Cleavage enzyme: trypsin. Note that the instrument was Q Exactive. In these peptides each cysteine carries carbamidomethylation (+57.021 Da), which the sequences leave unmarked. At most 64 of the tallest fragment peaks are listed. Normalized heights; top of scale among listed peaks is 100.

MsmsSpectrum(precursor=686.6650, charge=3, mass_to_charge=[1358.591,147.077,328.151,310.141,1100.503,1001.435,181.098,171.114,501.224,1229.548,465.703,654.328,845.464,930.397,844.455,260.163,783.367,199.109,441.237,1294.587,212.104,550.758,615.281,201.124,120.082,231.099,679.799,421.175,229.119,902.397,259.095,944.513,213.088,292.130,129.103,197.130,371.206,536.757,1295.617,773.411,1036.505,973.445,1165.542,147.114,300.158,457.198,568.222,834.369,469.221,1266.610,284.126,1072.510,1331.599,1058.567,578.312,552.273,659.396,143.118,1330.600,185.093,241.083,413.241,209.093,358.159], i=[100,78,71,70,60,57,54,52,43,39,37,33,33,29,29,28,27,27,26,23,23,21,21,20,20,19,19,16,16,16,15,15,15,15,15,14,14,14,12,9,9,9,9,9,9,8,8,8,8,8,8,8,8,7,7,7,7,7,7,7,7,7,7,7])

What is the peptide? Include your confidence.
VDRPADEM[+15.9949]AVEEPTEIIGA
Confidence: 0.99

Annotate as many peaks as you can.
143.12 -> AV-CO internal, 147.08 -> y2, 171.11 -> AV internal, 181.10 -> PT-H2O internal, 199.11 -> PT internal, 201.12 -> VE-CO internal, 213.09 -> TE-H2O internal, 229.12 -> VE internal, 231.10 -> TE internal, 241.08 -> EE-H2O internal, 259.10 -> EE internal, 260.16 -> y3, 284.13 -> PAD internal, 300.16 -> AVE internal, 310.14 -> EPT-H2O internal, 328.15 -> EPT internal, 371.21 -> b3, 413.24 -> EIIG internal, 441.24 -> PTEI internal, 457.20 -> b8-NH3^2+, 465.70 -> b8^2+, 501.22 -> b9^2+, 550.76 -> b10^2+, 615.28 -> b11^2+, 654.33 -> b6, 679.80 -> b12^2+, 783.37 -> b7, 834.37 -> b15-H2O^2+, 930.40 -> b8, 973.45 -> a9, 1001.44 -> b9, 1036.51 -> b10-CH4SO, 1072.51 -> a10, 1100.50 -> b10, 1229.55 -> b11, 1330.60 -> a12, 1331.60 -> a12 isotope, 1358.59 -> b12

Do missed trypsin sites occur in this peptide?
No.